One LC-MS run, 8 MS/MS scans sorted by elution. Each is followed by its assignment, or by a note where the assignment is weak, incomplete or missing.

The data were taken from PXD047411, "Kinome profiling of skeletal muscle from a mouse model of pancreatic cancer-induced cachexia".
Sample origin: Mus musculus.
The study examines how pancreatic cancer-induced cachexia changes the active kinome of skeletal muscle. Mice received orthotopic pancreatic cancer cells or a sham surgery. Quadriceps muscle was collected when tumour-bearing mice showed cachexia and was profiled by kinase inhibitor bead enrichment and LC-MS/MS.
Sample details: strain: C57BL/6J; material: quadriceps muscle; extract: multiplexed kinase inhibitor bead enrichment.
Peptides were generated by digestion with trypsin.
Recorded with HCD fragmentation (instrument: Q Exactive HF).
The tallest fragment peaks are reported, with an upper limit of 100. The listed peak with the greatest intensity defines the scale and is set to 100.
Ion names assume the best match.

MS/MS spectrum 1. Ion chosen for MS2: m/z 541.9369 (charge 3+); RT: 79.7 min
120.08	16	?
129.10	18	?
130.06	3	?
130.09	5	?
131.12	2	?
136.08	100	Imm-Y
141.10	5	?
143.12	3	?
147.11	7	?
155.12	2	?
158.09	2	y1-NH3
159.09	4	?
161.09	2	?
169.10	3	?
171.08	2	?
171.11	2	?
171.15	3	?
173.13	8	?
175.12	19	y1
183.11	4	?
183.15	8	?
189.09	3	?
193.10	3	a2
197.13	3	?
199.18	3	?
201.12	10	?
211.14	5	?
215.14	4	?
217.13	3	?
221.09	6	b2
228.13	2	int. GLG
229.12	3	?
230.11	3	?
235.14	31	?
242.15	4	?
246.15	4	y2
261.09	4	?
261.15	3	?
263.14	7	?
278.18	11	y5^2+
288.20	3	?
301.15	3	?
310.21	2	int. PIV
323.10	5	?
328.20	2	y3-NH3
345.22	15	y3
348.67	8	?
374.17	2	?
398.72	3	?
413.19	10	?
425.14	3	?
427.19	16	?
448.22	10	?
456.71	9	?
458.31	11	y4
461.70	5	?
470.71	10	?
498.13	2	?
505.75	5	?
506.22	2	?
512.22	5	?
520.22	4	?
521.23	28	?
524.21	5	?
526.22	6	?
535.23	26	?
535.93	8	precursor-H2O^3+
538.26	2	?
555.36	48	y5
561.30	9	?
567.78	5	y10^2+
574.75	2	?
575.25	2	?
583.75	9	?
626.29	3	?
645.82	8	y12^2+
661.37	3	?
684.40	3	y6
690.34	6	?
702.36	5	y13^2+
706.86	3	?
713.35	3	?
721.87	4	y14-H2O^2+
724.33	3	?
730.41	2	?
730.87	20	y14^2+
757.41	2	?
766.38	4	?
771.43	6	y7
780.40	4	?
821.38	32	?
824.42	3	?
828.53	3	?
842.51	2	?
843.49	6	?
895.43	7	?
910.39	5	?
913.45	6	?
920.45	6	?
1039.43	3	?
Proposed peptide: YGLGVPVESEPIVAR and a calcium ion in place of two protons (+37.947 Da), position not fixed by the fragments
Conf.: strong, 90%
Other candidates: nothing close
Taxon: Mus musculus | Observed mass: 1622.789 Da

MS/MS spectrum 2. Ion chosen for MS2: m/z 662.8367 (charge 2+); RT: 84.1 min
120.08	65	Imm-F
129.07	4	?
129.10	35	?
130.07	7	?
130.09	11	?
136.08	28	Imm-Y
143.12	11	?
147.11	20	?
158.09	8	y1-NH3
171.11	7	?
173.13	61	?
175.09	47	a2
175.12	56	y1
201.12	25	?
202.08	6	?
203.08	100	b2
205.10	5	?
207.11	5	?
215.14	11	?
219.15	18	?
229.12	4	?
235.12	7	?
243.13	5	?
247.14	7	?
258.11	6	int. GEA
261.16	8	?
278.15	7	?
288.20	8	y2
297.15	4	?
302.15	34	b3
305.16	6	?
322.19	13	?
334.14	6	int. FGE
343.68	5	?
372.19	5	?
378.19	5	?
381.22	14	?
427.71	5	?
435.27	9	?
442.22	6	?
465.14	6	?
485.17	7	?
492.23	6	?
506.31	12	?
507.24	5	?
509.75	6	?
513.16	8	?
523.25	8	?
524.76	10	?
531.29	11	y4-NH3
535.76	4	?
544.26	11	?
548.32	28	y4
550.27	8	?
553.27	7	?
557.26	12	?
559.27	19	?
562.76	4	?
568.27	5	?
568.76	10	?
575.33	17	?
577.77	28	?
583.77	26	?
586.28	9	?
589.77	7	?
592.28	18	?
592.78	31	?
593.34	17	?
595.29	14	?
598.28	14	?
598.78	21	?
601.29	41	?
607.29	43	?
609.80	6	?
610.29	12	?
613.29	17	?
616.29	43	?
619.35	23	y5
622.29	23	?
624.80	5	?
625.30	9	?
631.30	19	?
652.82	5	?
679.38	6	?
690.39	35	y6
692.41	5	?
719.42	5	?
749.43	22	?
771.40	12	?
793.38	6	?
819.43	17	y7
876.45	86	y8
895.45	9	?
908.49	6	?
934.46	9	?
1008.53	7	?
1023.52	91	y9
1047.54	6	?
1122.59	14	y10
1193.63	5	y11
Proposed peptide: MAVFGEAAPYLR
Conf.: very strong, 99%
Other candidates: nothing close
Modifications: none | Error: -4.3 ppm | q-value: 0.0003 | Observed mass: 1323.659 Da | Order not fixed by the main ion series: P9-Y10

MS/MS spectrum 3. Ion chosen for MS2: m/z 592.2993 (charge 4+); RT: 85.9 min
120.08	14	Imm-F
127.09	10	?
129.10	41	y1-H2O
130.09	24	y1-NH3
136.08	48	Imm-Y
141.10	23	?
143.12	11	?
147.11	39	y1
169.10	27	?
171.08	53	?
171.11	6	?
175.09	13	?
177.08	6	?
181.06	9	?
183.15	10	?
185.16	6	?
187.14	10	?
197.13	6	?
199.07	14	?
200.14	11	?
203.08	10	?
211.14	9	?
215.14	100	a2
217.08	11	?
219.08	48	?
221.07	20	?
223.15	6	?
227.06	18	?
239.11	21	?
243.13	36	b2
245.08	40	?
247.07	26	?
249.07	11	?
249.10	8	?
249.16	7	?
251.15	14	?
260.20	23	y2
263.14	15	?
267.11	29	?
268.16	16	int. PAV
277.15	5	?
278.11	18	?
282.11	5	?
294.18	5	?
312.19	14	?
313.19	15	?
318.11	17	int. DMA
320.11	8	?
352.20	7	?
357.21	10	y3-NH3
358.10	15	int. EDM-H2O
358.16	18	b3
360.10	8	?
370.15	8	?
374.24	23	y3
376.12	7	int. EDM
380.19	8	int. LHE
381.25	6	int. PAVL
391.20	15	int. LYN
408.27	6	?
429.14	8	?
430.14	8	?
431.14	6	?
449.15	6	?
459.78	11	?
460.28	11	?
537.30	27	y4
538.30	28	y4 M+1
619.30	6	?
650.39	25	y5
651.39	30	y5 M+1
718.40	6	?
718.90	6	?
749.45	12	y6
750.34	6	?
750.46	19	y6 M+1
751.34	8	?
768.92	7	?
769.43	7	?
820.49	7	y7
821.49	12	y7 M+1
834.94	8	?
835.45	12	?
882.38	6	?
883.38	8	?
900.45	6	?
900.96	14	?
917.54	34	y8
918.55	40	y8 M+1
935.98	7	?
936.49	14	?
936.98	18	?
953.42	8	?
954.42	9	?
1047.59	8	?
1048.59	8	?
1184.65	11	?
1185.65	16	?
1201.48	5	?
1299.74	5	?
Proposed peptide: IEDMAM[+15.9949]LTFLHEPAVLYNLK selected as M+2
Conf.: weak, 55%
Other candidates: IEDM[+15.9949]AMLTFLHEPAVLYNLK selected as M+2 (very weak, 30%)
The doubt is over which residue is modified.
Observed mass: 2365.168 Da (M+2 peak)

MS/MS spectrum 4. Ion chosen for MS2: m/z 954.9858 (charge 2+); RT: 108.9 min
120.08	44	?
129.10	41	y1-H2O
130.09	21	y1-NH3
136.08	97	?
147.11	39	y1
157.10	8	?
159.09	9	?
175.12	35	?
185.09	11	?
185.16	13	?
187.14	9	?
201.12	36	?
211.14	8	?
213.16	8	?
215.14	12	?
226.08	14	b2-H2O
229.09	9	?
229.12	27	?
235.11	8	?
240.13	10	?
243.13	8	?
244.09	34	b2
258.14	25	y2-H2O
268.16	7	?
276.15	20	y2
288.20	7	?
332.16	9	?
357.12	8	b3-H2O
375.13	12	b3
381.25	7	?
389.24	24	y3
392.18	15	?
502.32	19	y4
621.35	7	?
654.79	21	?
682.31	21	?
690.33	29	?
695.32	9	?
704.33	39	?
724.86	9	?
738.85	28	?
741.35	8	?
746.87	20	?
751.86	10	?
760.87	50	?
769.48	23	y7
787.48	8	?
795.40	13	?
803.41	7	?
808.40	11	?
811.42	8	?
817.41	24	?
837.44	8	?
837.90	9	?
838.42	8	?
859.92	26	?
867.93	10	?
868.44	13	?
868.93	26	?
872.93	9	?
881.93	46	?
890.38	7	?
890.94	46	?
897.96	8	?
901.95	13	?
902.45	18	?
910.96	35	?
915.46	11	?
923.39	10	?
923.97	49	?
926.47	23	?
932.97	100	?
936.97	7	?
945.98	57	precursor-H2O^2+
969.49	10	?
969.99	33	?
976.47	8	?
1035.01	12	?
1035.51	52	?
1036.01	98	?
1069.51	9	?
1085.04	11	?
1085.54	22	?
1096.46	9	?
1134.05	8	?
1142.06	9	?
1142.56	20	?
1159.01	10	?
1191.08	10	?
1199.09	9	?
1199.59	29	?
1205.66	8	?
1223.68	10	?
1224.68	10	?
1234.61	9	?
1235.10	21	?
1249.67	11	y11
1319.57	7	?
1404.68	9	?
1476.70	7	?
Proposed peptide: ENMATLTVLEPAVIIEK + a potassium ion in place of a proton (+37.956 Da) (site open)
Conf.: strong, 90%
Other candidates: nothing close
Taxon: Mus musculus | Observed mass: 1907.957 Da

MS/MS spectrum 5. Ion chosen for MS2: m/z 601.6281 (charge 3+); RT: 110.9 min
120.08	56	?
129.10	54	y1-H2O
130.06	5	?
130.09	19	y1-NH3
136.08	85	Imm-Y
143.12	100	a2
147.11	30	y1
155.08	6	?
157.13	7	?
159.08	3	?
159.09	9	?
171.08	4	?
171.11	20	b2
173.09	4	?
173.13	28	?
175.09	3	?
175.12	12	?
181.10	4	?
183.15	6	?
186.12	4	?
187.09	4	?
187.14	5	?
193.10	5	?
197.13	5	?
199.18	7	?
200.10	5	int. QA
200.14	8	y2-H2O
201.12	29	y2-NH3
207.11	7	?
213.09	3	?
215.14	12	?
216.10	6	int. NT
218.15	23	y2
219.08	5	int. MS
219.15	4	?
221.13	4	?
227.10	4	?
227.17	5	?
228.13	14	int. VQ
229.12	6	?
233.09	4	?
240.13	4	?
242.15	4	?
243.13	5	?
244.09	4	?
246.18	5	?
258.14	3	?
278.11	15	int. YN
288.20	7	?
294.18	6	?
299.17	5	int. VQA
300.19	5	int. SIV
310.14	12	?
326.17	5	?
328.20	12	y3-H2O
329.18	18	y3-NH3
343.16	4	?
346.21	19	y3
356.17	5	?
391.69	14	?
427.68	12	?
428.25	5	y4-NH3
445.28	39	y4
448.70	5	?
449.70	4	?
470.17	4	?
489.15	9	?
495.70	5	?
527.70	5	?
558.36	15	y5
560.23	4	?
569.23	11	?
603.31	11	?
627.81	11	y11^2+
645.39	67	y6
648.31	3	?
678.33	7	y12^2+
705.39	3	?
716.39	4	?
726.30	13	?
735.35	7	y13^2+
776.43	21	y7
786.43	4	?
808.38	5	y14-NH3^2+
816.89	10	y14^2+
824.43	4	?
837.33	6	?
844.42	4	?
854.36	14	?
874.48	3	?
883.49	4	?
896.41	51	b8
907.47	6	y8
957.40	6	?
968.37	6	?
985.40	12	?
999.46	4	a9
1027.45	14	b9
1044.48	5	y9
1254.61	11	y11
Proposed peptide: GIYNTPLDMMSIVQAK with a sodium ion in place of a proton (+21.982 Da); the site is not settled
Conf.: strong, 90%
Other candidates: nothing close
Taxon: Mus musculus | Observed mass: 1801.862 Da

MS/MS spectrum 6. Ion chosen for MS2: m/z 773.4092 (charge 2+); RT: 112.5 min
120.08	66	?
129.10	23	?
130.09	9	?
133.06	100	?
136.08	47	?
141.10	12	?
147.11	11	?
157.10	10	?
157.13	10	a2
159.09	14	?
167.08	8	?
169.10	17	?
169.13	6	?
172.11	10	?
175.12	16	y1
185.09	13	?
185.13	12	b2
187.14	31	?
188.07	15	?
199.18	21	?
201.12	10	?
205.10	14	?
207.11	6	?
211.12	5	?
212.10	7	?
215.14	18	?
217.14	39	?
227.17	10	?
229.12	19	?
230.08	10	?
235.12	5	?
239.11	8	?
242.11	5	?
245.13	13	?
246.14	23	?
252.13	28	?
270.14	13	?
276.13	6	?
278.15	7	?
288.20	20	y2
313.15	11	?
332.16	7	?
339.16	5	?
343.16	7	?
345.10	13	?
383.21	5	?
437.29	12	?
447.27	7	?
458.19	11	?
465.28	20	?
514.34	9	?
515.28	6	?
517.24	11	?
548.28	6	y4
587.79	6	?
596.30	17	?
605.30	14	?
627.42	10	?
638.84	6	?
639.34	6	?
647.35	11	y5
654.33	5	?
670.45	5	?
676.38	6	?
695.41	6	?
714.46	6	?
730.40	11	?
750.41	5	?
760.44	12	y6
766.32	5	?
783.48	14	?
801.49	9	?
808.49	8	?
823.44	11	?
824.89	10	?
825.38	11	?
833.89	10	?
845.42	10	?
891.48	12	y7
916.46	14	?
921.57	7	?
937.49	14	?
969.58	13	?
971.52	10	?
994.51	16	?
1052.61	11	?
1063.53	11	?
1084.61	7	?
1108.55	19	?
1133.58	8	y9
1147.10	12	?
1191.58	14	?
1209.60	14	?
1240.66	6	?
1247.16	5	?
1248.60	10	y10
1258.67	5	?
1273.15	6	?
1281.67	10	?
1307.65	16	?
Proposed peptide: LALDNQMIVEMLR
Conf.: strong, 90%
Other candidates: nothing close
Modifications: none | Error: -1.0 ppm | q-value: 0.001 | Taxon: Mus musculus | Observed mass: 1544.804 Da | Order not fixed by the main ion series: L1-A2, N5-Q6, E10-M11

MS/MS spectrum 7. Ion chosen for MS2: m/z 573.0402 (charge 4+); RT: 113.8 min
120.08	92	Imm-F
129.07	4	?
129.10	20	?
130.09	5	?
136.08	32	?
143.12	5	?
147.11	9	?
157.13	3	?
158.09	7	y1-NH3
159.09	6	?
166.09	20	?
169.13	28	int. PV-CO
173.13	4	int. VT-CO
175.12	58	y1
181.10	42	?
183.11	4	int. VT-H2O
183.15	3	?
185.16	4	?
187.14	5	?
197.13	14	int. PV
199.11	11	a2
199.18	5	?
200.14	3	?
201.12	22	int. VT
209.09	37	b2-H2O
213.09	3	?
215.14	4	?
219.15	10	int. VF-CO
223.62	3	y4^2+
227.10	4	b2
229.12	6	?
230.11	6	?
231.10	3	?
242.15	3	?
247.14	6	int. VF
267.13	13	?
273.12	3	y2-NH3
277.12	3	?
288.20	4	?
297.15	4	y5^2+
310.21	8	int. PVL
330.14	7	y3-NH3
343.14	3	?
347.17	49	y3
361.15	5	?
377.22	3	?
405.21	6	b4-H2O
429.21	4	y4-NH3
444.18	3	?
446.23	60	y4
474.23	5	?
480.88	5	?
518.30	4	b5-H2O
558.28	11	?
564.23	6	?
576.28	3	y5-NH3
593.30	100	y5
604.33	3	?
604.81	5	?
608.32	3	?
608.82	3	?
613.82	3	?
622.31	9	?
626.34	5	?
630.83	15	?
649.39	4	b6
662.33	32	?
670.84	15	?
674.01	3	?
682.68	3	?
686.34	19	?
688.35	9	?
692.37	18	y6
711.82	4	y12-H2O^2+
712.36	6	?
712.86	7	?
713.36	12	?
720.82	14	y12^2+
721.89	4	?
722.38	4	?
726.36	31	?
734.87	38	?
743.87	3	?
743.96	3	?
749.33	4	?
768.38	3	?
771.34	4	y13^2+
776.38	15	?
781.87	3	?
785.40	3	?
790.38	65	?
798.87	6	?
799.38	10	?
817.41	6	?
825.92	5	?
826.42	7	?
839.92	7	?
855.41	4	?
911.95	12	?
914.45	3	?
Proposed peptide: EPPVLIVTPLEDQQVFVGDR and a calcium ion in place of two protons (+37.947 Da), position not fixed by the fragments
Conf.: weak, 40%
Other candidates: nothing close
Observed mass: 2288.132 Da

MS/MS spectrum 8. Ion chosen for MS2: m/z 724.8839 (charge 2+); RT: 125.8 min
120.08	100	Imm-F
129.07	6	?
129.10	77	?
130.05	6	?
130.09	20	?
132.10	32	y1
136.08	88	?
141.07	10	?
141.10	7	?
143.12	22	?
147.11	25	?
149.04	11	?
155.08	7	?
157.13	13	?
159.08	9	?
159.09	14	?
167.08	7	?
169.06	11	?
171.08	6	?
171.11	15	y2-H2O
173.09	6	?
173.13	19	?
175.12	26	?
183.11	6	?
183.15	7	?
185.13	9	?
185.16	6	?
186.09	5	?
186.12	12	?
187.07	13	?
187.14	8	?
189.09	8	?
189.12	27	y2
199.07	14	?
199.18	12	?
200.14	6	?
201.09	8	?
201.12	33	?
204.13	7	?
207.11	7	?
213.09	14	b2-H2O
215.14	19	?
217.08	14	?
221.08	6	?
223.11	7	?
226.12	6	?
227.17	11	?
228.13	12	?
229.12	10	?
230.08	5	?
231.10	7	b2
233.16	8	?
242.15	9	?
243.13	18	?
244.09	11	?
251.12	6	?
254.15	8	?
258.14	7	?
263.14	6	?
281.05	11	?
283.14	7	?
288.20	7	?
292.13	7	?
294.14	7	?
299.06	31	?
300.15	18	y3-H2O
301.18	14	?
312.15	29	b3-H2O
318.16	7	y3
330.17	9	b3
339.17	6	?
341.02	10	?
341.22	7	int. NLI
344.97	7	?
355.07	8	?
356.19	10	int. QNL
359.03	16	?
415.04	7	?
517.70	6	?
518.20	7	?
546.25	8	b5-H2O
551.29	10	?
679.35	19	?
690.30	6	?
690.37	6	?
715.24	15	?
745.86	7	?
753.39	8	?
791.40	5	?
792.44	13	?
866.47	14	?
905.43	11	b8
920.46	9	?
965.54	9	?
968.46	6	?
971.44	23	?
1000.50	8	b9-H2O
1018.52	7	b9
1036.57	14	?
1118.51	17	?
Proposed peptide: ETVFSVQNLIEGL
Conf.: very strong, 99%
Other candidates: nothing close
Modifications: none | Error: -1.8 ppm | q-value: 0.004 | Taxon: Mus musculus | Observed mass: 1447.753 Da | Order not fixed by the main ion series: E1-T2, F4-N8